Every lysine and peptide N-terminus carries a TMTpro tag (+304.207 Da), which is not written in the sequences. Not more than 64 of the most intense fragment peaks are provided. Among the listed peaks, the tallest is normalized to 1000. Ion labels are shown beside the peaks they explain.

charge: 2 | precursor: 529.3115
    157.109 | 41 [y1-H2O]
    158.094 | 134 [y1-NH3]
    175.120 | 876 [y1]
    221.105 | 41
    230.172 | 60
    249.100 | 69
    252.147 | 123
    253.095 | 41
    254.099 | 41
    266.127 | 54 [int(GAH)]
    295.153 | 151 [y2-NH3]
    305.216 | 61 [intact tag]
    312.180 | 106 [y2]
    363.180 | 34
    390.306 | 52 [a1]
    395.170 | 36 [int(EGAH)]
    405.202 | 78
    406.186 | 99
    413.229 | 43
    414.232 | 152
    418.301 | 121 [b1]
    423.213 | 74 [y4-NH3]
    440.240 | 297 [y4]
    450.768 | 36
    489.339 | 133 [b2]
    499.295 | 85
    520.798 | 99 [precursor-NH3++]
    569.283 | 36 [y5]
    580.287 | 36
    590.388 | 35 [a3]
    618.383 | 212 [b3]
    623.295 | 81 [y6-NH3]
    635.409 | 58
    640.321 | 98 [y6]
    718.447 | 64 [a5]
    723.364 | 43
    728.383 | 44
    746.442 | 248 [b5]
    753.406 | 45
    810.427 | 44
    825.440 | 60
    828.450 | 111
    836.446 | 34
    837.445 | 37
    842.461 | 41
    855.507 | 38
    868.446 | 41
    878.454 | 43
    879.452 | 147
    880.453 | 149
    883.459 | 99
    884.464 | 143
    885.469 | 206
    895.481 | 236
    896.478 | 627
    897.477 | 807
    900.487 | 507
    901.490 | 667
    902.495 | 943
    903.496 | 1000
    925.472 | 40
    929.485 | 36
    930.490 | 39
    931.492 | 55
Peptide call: LAEGAHR, low, 45%; or LEAGAHR, very low, 30%
The peaks leave doubt about the order of one residue pair.

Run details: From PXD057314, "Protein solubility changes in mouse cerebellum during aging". Organism: Mus musculus. The study examines how protein solubility in mouse cerebellum changes with age, profiling soluble and insoluble (insolubilome) tissue fractions. Samples were pooled in one 18-plex TMT set, and each run is one basic pH reverse phase fraction of that pooled mix. The proteins underwent trypsin digestion. MS instrument: Orbitrap Exploris 480 | fragmentation: HCD.